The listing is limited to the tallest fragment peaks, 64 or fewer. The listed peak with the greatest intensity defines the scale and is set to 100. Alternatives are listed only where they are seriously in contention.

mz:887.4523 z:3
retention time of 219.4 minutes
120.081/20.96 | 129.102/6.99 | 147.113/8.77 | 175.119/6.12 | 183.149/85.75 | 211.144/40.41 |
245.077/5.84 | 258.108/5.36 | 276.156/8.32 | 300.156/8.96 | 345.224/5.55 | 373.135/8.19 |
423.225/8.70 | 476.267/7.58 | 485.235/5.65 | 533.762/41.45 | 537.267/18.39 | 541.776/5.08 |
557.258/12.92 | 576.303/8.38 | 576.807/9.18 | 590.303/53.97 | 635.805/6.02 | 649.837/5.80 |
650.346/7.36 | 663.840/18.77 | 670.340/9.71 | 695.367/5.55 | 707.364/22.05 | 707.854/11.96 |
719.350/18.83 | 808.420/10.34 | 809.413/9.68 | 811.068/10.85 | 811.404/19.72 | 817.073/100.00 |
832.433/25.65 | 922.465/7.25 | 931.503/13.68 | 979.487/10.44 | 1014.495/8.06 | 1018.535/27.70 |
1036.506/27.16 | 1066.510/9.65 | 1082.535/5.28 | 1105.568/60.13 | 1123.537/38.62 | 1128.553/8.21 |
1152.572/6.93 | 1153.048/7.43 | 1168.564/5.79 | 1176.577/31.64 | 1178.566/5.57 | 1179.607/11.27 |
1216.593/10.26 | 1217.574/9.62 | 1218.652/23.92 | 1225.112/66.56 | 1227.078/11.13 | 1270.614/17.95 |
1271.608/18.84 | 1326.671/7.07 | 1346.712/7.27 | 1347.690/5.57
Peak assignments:
- 147.113: y1 +K
- 276.156: y2 +E
- 423.225: y3 +F
- 537.267: y4 +N
- 650.346: y5 +I
- 707.364: y6 +G
- 808.420: y7 +T
- 922.465: y8 +N
- 979.487: y9 +G
- 1036.506: y10 +G
- 1123.537: y11 +S
- 1270.614: y12 +F
- 635.805: y12++
- 1176.577: y21++
- 1225.112: y22++ +P
- 817.073: y22+++
- 211.144: b2 +PL
- 695.367: b12++
- 129.102: y1-H2O
- 1216.593: y22-NH3++
- 183.149: a2
- 258.108: internal EQ
- 120.081: immonium F
- 1271.608: y12 iso1
Match: PLPPSERLEQELFSGGNTGINFEK picked at isotope +1
Chance of being right: 0.90
Modifications: none
Chemical formula: C118H183N31O39
Theoretical neutral mass: 2658.3289 Da
Matched intensity: 52%
Backbone bonds with an ion: 14 of 23
Residues whose order the peaks leave open: P1-L2, P4-L12

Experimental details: Sample origin: Homo sapiens. The sample: material: cell line; strain: A2780CP70. Proteins were digested with trypsin. Frag. method: HCD.